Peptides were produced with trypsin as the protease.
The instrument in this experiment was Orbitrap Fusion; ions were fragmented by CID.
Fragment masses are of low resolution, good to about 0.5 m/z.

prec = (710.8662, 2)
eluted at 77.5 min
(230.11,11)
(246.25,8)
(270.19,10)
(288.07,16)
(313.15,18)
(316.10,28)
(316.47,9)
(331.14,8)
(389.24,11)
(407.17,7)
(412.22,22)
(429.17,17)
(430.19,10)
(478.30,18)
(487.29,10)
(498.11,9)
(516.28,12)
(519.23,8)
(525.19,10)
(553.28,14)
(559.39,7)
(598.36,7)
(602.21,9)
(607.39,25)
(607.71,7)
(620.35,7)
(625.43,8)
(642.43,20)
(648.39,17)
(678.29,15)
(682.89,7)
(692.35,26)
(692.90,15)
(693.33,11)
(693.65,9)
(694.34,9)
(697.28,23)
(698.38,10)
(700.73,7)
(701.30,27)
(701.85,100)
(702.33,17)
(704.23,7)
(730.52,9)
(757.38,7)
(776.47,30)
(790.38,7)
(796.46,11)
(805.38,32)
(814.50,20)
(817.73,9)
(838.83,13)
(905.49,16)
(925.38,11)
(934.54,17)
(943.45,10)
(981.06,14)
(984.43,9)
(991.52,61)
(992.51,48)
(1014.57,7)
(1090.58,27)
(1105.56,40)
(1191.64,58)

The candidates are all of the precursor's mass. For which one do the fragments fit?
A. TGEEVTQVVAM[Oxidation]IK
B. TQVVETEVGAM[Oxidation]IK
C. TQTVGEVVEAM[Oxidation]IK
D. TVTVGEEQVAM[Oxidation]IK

Chosen: C (TQTVGEVVEAM[Oxidation]IK). In terms of matched b and y ions, the counts are 7 for A, 6 for B, 15 for C and 4 for D.

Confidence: very strong, 99%
Fragment assignments: 407.17: y3, 478.30: y4, 607.39: y5, 805.38: y7, 934.54: y8, 991.52: y9, 1090.58: y10, 1191.64: y11, 230.11: b2, 331.14: b3, 487.29: b5, 814.50: b8, 943.45: b9, 1014.57: b10, 389.24: y3-H2O, 313.15: b3-H2O, 412.22: b4-H2O, 598.36: b6-H2O, 697.28: b7-H2O, 796.46: b8-H2O, 701.85: precursor-H2O++, 992.51: y9 13C